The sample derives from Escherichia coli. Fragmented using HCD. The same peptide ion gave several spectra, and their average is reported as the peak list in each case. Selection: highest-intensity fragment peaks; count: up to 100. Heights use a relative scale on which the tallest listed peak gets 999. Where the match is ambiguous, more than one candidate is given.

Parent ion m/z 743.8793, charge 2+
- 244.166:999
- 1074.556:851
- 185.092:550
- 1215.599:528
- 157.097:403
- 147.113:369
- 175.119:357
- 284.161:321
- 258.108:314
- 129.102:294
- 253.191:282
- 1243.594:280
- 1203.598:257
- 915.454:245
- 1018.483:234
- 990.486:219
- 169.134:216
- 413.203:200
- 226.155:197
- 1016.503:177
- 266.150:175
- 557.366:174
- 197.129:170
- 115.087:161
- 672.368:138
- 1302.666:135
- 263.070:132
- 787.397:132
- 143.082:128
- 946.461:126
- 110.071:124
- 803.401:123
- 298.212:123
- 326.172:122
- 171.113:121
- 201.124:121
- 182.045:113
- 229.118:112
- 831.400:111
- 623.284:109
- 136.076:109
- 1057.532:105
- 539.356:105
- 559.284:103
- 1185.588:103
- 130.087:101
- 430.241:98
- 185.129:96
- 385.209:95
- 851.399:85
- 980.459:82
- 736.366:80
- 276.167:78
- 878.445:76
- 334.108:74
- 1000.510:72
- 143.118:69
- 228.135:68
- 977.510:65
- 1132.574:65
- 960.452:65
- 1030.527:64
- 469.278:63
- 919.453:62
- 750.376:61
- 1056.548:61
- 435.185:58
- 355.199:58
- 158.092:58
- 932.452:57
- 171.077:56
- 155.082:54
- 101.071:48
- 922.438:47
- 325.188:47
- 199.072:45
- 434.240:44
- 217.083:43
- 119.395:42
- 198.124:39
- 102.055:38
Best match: SPVEPVQSTAPQPK plus a sodium ion in place of a proton (+21.982 Da), site not determined
Certainty: 90%
Source protein: Outer membrane lipoprotein RcsF (rcsF, P69411)
Protein's organism: Escherichia coli
Peak labels: 101.071 Q immonium, 129.102 y1-H2O+, 130.087 y1-NH3+, 147.113 y1+, 157.097 a2+, 185.092 b2+, 226.155 y2-H2O+, 244.166 y2+, 266.150 b3-H2O+, 284.161 b3+, 325.188 int(PVQ), 355.199 y3-NH3+, 435.185 b4+, 469.278 y4+, 990.486 a10+, 1018.483 b10+, 1185.588 y11-H2O+, 1203.598 y11+, 1215.599 a12+, 1243.594 b12+, 1302.666 y12+